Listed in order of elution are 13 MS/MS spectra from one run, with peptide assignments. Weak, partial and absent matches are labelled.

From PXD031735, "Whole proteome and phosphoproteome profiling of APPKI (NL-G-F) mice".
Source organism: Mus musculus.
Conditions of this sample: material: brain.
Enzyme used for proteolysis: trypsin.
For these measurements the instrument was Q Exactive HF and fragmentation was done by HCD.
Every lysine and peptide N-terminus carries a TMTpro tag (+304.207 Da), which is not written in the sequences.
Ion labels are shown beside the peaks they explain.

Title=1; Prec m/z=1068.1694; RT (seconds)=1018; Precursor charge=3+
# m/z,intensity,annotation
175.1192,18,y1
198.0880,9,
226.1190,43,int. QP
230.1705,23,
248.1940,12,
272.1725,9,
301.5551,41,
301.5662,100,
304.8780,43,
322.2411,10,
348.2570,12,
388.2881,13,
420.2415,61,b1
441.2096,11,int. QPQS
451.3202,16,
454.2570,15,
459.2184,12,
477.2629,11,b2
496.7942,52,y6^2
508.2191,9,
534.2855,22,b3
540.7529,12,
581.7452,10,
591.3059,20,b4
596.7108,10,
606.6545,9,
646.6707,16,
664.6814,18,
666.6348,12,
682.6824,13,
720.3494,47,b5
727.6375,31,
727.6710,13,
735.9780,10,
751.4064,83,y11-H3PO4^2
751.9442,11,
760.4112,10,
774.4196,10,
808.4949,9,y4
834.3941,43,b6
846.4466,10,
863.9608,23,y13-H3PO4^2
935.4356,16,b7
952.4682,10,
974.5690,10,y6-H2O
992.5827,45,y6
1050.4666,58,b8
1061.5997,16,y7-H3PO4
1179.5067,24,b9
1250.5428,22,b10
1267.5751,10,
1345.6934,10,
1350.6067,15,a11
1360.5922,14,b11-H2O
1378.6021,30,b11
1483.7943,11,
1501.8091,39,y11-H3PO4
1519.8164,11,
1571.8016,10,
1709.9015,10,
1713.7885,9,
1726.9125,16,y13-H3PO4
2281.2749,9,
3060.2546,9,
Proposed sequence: DGGGENTDEAQPQPQSQS(+79.97)PSSNKR, very high, 98%
Chemical formula: C114[13C]14H207N36[15N]4O53P
Share of listed intensity explained: 55%

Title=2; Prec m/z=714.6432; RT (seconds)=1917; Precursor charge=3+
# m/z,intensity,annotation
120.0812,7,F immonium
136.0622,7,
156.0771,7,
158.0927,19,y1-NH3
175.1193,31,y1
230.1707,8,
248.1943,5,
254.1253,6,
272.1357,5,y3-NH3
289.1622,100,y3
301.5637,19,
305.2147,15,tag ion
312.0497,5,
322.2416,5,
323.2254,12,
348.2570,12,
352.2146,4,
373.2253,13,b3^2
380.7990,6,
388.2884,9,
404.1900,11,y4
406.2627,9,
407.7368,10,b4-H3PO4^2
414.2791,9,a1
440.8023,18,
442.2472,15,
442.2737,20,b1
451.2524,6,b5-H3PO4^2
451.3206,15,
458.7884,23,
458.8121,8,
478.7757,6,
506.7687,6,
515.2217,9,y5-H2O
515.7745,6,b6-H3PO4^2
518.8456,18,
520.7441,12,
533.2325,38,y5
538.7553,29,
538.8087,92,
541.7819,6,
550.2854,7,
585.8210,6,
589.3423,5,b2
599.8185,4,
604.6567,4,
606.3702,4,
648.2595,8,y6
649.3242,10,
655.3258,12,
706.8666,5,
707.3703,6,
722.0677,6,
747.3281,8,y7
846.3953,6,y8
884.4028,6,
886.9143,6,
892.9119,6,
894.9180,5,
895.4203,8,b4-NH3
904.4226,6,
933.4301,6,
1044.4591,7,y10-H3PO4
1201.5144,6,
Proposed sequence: HFRS(+79.97)SES(+79.97)VVDEDGGR via the M+1 peak, high, 85% or HFRSS(+79.97)ES(+79.97)VVDEDGGR via the M+1 peak, very low, 10%
Chemical formula: C76[13C]7H132N24[15N]2O36P2
Share of listed intensity explained: 42%

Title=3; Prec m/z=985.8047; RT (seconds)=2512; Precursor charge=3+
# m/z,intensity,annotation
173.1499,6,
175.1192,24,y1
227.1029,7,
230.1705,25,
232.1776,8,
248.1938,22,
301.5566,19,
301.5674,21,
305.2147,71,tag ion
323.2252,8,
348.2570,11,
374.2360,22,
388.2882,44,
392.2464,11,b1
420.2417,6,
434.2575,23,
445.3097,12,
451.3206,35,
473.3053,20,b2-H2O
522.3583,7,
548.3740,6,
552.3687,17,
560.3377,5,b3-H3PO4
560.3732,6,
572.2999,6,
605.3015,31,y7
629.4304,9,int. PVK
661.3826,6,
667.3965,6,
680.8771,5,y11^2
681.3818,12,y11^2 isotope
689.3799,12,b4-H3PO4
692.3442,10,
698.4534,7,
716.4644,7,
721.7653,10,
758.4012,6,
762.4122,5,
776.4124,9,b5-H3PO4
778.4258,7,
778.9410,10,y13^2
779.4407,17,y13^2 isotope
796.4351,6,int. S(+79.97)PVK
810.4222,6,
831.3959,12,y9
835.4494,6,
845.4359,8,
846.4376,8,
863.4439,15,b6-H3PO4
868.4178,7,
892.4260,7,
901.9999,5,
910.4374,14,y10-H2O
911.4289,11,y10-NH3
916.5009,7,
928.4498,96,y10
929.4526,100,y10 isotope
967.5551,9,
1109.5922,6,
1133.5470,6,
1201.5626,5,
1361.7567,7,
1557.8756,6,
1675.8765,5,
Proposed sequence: SVS(+79.97)ESSPGDS(+79.97)PVKPPEGSSGAAR via the M+2 peak, low, 50% or S(+79.97)VSESSPGDS(+79.97)PVKPPEGSSGAAR via the M+2 peak, very low, 20% or SVSESS(+79.97)PGDS(+79.97)PVKPPEGSSGAAR via the M+2 peak, very low, 15% or SVSES(+79.97)SPGDS(+79.97)PVKPPEGSSGAAR via the M+2 peak, very low, 10%

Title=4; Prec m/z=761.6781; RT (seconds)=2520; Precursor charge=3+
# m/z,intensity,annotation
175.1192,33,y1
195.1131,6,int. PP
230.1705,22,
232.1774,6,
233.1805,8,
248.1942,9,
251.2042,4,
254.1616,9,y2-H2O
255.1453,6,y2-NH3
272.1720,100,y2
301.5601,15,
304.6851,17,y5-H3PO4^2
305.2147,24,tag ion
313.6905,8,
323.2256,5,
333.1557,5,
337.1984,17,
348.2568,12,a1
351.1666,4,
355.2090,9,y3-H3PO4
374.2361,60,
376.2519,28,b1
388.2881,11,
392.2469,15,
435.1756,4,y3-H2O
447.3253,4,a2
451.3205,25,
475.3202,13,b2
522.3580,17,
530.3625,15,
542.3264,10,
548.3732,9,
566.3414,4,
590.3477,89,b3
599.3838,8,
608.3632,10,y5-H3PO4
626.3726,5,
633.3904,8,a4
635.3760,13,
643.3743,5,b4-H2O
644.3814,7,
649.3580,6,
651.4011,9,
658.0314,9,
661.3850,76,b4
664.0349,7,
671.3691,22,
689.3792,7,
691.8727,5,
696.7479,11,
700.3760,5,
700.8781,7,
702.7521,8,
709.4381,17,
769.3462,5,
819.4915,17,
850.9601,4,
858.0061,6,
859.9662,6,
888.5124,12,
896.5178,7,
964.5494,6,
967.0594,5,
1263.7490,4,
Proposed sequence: AVDAPPSSVTS(+79.97)T(+79.97)PRT(+79.97)PR, very low, 20% or AVDAPPSS(+79.97)VTST(+79.97)PRT(+79.97)PR, very low, 20% or AVDAPPS(+79.97)SVTST(+79.97)PRT(+79.97)PR, very low, 20% or AVDAPPSSVT(+79.97)ST(+79.97)PRT(+79.97)PR, very low, 15%

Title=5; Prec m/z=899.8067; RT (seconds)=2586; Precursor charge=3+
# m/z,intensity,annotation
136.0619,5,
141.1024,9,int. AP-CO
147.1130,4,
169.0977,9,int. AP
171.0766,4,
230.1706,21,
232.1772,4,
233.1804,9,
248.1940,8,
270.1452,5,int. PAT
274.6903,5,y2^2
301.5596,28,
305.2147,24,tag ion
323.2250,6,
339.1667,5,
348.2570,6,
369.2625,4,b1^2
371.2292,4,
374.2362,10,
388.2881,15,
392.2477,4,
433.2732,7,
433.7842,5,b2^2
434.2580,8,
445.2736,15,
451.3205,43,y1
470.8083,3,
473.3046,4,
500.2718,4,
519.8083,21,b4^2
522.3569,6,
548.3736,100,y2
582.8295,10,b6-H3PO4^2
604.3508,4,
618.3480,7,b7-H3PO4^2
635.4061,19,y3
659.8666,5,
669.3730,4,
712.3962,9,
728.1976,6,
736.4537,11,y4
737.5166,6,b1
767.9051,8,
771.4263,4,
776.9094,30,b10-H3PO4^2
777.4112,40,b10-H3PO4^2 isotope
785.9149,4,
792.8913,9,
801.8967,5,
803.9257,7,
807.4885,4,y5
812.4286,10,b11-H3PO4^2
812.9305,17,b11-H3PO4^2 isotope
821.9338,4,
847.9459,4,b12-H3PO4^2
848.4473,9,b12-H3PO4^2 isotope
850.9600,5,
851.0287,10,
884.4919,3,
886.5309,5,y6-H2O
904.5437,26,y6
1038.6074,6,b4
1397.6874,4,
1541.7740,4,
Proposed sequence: KEGDGS(+79.97)ATTDAAPATSPK via the M+1 peak, very high, 98%
Chemical formula: C93[13C]21H190N23[15N]6O42P
Share of listed intensity explained: 61%
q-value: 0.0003

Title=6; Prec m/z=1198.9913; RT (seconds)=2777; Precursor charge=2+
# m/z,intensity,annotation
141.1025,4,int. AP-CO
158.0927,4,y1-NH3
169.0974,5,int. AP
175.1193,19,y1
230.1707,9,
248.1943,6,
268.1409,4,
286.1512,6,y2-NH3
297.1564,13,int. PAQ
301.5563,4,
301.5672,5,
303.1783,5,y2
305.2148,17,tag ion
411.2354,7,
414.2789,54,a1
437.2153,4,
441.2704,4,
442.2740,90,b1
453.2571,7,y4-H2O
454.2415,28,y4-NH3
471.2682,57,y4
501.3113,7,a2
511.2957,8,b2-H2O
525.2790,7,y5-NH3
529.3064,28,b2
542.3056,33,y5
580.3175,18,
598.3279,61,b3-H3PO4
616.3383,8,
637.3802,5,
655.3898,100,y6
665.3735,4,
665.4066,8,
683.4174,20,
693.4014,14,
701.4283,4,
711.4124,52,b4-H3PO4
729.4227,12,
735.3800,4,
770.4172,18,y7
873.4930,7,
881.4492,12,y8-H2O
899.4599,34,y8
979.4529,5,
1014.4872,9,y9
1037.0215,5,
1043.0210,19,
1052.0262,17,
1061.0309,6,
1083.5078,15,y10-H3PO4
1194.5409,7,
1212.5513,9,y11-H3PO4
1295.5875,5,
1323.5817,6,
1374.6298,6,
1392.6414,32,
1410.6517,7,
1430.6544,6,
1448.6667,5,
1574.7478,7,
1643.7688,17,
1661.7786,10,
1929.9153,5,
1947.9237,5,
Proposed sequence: HSS(+79.97)LPT(+79.97)ES(+79.97)DEDIAPAQR, high, 95%
Chemical formula: C84[13C]7H149N24[15N]2O43P3
Share of listed intensity explained: 69%

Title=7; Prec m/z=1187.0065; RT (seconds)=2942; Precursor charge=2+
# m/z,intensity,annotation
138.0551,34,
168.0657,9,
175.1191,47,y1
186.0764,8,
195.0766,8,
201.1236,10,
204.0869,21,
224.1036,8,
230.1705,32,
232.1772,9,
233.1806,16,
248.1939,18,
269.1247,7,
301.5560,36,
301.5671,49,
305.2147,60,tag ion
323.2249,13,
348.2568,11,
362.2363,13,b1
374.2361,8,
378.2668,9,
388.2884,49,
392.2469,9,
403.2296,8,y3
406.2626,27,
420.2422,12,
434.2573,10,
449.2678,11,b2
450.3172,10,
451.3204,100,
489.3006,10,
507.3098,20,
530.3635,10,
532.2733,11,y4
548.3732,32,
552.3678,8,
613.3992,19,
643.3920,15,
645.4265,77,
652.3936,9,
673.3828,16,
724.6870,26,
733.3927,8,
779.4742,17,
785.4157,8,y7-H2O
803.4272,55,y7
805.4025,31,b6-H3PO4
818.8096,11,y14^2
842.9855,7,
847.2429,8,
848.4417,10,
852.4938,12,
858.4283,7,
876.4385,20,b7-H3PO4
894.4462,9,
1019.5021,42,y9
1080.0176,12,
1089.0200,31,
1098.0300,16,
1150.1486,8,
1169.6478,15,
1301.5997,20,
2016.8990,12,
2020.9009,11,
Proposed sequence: GSGTES(+79.97)APS(+79.97)DTDASLEVER via the M+1 peak, low, 60% or GSGT(+79.97)ESAPS(+79.97)DTDASLEVER via the M+1 peak, very low, 20%

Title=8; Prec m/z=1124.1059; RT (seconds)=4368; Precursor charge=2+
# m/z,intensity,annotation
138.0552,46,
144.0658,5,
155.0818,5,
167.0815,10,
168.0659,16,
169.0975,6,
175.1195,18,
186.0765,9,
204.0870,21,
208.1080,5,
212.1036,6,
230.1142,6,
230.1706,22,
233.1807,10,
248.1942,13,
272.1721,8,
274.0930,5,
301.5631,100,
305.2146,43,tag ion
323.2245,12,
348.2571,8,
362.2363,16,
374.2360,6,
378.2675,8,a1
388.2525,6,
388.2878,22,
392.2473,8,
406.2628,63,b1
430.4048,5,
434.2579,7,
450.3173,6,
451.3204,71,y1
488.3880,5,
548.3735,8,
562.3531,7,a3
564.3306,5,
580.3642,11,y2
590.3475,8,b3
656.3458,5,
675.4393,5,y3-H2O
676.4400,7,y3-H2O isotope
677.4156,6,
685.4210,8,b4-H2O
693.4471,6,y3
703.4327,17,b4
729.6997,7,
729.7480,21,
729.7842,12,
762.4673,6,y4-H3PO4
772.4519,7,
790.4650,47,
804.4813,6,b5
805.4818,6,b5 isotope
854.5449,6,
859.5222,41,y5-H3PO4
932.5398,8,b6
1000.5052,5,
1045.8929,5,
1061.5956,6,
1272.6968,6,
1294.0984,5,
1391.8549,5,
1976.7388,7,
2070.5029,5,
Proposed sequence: TPSLTQQTQPS(+79.97)LEK via the M+1 peak, high, 95%
Chemical formula: C82[13C]14H163N20[15N]4O34P
Share of listed intensity explained: 35%

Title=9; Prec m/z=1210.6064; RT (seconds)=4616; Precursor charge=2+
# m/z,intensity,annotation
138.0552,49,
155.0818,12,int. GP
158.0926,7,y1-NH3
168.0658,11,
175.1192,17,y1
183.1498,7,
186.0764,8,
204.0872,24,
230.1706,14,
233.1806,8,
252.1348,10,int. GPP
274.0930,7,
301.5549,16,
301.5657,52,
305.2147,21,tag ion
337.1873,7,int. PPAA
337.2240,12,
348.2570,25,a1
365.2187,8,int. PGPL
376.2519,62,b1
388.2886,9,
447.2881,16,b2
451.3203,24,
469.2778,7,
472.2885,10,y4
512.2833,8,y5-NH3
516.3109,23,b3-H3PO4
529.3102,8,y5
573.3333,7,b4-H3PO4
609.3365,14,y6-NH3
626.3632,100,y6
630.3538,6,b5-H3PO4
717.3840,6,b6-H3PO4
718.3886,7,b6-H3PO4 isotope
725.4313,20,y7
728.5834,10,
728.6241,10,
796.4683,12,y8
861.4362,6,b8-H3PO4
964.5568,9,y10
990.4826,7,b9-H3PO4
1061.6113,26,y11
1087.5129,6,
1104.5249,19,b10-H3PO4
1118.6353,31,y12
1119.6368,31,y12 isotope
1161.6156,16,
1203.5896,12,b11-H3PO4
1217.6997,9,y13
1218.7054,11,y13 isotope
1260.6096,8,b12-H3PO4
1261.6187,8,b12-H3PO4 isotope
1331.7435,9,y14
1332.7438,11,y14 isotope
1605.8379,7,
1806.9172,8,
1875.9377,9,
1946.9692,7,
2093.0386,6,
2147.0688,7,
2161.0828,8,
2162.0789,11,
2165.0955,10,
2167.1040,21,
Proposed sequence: AAS(+79.97)GGSSGENVGPPAAVPGPLSR via the M+1 peak, very high, 98%
Chemical formula: C93[13C]7H165N28[15N]2O37P
Share of listed intensity explained: 61%

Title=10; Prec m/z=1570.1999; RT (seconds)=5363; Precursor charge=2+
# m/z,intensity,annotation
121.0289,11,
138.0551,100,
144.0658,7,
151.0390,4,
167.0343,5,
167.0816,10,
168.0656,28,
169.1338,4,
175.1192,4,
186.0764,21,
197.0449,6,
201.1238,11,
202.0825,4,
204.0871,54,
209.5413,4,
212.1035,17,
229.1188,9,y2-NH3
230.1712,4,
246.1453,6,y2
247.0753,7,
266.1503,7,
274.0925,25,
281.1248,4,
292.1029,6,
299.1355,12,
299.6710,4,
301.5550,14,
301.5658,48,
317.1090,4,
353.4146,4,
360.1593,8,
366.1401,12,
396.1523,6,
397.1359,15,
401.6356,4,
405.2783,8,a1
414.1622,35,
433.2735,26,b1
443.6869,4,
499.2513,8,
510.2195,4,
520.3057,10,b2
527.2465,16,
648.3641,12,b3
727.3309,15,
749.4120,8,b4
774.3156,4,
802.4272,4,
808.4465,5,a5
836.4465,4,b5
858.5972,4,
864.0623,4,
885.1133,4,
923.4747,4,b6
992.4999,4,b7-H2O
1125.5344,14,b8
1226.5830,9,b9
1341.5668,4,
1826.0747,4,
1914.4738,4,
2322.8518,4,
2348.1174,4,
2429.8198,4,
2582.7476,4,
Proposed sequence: QSQTSSSDTPASPVSSST(+79.97)PNSDIMDIN via the M+2 peak, low, 50% or QSQTSSSDTPASPVSSSTPNS(+79.97)DIMDIN via the M+2 peak, very low, 15% or QSQTSSSDTPAS(+79.97)PVSSSTPNSDIMDIN via the M+2 peak, very low, 15% or QSQTSSSDTPASPVSSS(+79.97)TPNSDIMDIN via the M+2 peak, very low, 5%

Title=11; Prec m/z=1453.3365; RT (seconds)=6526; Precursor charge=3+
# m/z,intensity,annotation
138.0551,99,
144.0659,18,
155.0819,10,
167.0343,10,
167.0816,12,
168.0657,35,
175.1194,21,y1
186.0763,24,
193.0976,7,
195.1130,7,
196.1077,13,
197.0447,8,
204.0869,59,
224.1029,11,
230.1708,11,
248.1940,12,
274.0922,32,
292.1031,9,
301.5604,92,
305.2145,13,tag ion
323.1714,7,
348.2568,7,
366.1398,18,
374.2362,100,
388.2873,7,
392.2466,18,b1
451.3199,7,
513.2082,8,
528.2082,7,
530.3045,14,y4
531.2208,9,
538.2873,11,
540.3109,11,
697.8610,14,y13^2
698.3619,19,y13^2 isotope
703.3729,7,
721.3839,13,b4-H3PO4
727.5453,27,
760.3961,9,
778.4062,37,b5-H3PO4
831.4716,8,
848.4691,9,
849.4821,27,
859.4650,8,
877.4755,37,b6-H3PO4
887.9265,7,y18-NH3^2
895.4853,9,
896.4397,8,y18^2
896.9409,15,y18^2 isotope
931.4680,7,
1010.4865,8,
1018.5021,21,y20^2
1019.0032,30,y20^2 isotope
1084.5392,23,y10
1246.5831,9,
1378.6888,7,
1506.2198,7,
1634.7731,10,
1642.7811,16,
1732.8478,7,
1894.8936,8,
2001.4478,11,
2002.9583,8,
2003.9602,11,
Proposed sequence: SPS(+79.97)YGVPSAPPTLEGS(+79.97)AEEPFPGGGEGPRPGPSSEQLNR via the M+2 peak, very low, 20% or S(+79.97)PSYGVPS(+79.97)APPTLEGSAEEPFPGGGEGPRPGPSSEQLNR via the M+2 peak, very low, 15% or SPS(+79.97)YGVPS(+79.97)APPTLEGSAEEPFPGGGEGPRPGPSSEQLNR via the M+2 peak, very low, 15% or S(+79.97)PSYGVPSAPPTLEGS(+79.97)AEEPFPGGGEGPRPGPSSEQLNR via the M+2 peak, very low, 15%

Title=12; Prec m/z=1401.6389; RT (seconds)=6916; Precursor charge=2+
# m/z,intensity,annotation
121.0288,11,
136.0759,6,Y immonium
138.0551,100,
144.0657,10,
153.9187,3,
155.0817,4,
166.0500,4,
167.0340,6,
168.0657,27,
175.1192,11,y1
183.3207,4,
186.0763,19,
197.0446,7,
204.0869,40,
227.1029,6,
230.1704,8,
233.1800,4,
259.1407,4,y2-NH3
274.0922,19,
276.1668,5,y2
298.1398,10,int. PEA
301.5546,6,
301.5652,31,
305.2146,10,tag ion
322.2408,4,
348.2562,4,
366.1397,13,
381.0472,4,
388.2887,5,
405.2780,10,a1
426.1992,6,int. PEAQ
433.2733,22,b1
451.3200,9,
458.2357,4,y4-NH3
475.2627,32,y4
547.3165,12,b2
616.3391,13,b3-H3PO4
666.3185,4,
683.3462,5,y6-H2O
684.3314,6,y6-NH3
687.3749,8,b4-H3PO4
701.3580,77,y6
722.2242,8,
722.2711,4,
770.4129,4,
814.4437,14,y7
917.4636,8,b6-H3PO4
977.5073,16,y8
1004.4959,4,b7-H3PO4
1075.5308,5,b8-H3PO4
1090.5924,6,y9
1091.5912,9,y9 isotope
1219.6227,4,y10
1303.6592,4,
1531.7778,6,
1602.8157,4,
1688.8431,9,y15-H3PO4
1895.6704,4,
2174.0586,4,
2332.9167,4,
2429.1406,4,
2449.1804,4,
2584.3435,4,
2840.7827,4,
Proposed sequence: QNS(+79.97)ATESAES(+79.97)IEIYIPEAQTR via the M+1 peak, high, 95%
Chemical formula: C106[13C]7H184N28[15N]2O48P2
Share of listed intensity explained: 43%

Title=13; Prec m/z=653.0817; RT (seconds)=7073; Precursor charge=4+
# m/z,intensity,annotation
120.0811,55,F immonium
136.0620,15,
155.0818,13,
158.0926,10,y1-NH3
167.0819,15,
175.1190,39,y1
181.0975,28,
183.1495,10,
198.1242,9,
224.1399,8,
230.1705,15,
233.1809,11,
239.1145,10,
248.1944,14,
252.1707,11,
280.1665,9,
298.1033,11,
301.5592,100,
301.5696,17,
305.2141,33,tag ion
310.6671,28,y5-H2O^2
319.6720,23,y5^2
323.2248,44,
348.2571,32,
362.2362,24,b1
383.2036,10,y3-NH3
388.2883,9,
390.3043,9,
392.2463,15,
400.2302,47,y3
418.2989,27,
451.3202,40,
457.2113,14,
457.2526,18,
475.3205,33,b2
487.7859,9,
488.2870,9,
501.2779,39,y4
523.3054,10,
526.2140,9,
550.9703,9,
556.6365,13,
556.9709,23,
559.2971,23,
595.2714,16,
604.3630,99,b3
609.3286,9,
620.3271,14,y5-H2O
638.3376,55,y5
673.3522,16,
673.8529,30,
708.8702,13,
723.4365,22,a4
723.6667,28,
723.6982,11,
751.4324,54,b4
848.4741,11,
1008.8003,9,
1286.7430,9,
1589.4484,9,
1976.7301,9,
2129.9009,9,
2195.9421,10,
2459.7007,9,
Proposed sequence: GIEFPM(+15.99)ADLDALS(+79.97)PIHTPQR via the M+1 peak, high, 90%
Chemical formula: C106[13C]7H180N27[15N]2O37PS
Share of listed intensity explained: 42%
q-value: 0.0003